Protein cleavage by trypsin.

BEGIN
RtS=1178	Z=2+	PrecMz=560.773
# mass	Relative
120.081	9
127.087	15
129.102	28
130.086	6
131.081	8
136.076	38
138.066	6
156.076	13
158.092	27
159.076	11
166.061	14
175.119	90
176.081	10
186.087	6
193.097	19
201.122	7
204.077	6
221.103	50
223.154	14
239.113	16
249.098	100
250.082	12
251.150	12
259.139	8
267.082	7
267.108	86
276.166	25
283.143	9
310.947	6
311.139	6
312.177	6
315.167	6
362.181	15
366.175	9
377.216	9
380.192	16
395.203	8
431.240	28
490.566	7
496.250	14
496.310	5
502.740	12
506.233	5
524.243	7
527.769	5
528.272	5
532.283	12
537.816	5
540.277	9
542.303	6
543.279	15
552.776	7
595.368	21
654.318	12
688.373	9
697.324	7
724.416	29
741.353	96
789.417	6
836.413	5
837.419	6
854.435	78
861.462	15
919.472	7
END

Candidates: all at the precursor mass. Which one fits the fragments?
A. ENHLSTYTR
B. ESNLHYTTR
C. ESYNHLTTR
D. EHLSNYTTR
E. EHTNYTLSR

The answer is D. Counting the matched b and y ions gives 4 for A, 5 for B, 4 for C, 10 for D and 4 for E.

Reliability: secure
Identified fragments: [(136.076, "immonium Y"), (158.092, "y1-NH3+"), (175.119, "y1+"), (201.122, "internal LS"), (223.154, "internal HL-CO"), (239.113, "a2+"), (249.098, "b2-H2O+"), (251.150, "internal HL"), (259.139, "y2-NH3+"), (267.108, "b2+"), (276.166, "y2+"), (315.167, "internal LSN"), (362.181, "b3-H2O+"), (377.216, "y3+"), (380.192, "b3+"), (496.250, "y8++"), (540.277, "y4+"), (654.318, "y5+"), (741.353, "y6+"), (854.435, "y7+")]